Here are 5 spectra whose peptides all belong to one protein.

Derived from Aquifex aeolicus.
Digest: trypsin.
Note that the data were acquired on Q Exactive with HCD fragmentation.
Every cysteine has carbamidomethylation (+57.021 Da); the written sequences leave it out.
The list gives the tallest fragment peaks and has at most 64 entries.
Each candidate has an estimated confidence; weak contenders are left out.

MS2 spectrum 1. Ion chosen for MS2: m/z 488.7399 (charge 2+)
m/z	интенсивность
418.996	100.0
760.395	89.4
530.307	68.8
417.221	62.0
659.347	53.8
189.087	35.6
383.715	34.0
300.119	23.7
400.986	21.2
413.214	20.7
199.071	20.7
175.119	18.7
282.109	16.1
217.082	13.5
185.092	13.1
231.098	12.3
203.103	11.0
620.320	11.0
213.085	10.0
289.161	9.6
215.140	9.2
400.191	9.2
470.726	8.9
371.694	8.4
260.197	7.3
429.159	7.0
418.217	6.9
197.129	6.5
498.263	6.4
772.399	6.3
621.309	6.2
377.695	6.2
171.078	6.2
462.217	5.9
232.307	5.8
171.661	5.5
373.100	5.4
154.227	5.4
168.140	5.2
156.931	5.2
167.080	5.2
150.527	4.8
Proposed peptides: {"DTTEIQNR": "99%"}
Fragment ions:
y1+: 175.12
int(TT-H2O): 185.09
a2+: 189.09
b2-H2O+: 199.07
int(TT): 203.10
int(TE-H2O): 213.09
b2+: 217.08
int(TE): 231.10
y2+: 289.16
b3-H2O+: 300.12
y6-H2O++: 371.69
y3-NH3+: 400.19
y3+: 417.22
b4-H2O+: 429.16
y4+: 530.31
y5+: 659.35
y6+: 760.40

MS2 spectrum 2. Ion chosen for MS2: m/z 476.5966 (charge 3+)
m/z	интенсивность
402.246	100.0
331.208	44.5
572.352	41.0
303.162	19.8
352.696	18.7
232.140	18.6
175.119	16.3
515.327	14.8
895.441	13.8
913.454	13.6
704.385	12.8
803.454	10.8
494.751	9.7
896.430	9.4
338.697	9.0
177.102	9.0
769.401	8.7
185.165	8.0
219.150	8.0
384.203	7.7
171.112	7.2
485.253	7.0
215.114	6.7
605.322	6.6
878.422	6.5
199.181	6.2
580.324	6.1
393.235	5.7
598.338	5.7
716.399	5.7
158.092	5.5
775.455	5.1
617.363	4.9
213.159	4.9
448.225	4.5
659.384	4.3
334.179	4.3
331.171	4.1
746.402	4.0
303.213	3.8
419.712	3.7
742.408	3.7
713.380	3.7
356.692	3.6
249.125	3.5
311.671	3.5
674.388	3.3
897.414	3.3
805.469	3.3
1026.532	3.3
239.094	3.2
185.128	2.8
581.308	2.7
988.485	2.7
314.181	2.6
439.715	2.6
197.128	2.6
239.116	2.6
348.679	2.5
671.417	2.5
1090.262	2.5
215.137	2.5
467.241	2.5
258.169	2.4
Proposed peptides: {"FVHTLNGSGLAVGR": "99%"}
Fragment ions:
y1-NH3+: 158.09
int(GL): 171.11
y1+: 175.12
int(LA): 185.13
int(TL-H2O): 197.13
y2-NH3+: 215.11
int(TL): 215.14
a2+: 219.15
y2+: 232.14
int(HT): 239.12
y5++: 258.17
y3-NH3+: 314.18
y3+: 331.21
b6++: 356.69
b3+: 384.20
y4+: 402.25
b8-H2O++: 419.71
b9-H2O++: 448.23
b4-H2O+: 467.24
b4+: 485.25
y5+: 515.33
y6+: 572.35
b5-H2O+: 580.32
b5+: 598.34
y7+: 659.38
y8+: 716.40
b7+: 769.40
b9-H2O+: 895.44
b9-NH3+: 896.43
b9+: 913.45
b10+: 1026.53

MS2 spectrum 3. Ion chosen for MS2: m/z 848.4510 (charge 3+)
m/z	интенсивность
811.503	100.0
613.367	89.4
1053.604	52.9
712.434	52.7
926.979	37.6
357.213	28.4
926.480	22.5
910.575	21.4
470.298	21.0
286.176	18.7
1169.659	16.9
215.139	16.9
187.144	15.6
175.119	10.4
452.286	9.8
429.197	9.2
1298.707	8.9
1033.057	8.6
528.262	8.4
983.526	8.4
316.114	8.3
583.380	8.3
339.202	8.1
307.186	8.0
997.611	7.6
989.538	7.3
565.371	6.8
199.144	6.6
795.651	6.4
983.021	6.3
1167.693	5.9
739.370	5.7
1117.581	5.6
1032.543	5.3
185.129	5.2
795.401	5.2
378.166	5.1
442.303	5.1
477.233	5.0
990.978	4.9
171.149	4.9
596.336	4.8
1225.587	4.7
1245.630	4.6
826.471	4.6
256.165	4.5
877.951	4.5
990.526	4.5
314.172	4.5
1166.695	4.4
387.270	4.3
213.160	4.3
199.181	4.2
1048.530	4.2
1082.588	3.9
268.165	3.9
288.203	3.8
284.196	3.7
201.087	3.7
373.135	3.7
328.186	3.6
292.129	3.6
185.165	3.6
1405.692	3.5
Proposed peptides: {"TLAAILENYQQEDGSVVVPEVLR": "99%"}
Fragment ions:
int(VV-CO): 171.15
y1+: 175.12
int(LA): 185.13
int(VL-CO): 185.17
a2+: 187.14
int(VV): 199.14
int(VL): 213.16
b2+: 215.14
int(LAA): 256.17
b3-H2O+: 268.17
b3+: 286.18
y2+: 288.20
int(YQ): 292.13
y5++: 307.19
b4-H2O+: 339.20
b4+: 357.21
int(QED): 373.14
y3+: 387.27
a5+: 442.30
b5-H2O+: 452.29
b5+: 470.30
b6-H2O+: 565.37
b6+: 583.38
y5-NH3+: 596.34
y5+: 613.37
b7+: 712.43
y7+: 811.50
b8+: 826.47
y8+: 910.58
b9+: 989.54
y9+: 997.61
b10+: 1117.58
y11+: 1169.66
b11+: 1245.63
y12+: 1298.71

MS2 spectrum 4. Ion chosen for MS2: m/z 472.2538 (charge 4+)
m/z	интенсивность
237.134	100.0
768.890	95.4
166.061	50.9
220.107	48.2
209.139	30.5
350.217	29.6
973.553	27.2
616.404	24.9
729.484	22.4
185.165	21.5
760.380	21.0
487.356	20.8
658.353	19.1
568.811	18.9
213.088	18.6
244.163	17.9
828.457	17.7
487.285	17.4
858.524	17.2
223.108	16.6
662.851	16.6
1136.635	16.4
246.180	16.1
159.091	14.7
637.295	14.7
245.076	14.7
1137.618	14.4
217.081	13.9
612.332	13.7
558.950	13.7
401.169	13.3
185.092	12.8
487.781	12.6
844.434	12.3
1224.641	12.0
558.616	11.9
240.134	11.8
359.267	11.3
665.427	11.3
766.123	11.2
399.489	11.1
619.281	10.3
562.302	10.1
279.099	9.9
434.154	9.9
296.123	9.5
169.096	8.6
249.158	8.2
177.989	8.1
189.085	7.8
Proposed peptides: {"IVHPDTSYDELEKLVK": "99%"}
Fragment ions:
int(PD-CO): 185.09
a2+: 185.17
int(TS): 189.09
int(VH-CO): 209.14
int(PD): 213.09
int(DT): 217.08
int(VH): 237.13
int(DE): 245.08
y2+: 246.18
int(YD): 279.10
b3+: 350.22
y3+: 359.27
y8++: 487.29
y4+: 487.36
y14+++: 558.62
y14+++ 13C: 558.95
b5+: 562.30
y9++: 568.81
y10++: 612.33
y5+: 616.40
y11++: 662.85
y6+: 729.48
y13-NH3++: 760.38
y13++: 768.89
y7+: 858.52
y8+: 973.55

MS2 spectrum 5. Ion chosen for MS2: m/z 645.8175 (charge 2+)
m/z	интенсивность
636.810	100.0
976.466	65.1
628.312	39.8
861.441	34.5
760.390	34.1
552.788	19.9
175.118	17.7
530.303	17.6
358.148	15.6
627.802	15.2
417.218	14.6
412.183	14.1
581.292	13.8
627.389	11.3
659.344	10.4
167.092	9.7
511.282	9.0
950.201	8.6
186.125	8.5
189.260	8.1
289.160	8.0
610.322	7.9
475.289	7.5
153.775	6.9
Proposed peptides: {"EGKDTTEIQNR": "99%"}
Fragment ions:
y1+: 175.12
int(GK): 186.13
y2+: 289.16
b4-H2O+: 412.18
y3+: 417.22
y4+: 530.30
y9++: 552.79
y10++: 581.29
parent-H2O++: 636.81
y5+: 659.34
y6+: 760.39
y7+: 861.44
y8+: 976.47

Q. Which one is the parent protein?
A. Serine--tRNA ligase (serS, O66647).

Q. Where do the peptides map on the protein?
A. EGKDTTEIQNR (66-76), DTTEIQNR (69-76), IVHPDTSYDELEKLVK (289-304), FVHTLNGSGLAVGR (378-391), TLAAILENYQQEDGSVVVPEVLR (392-414).

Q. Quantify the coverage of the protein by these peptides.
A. 15%, that is 64 of 425 residues.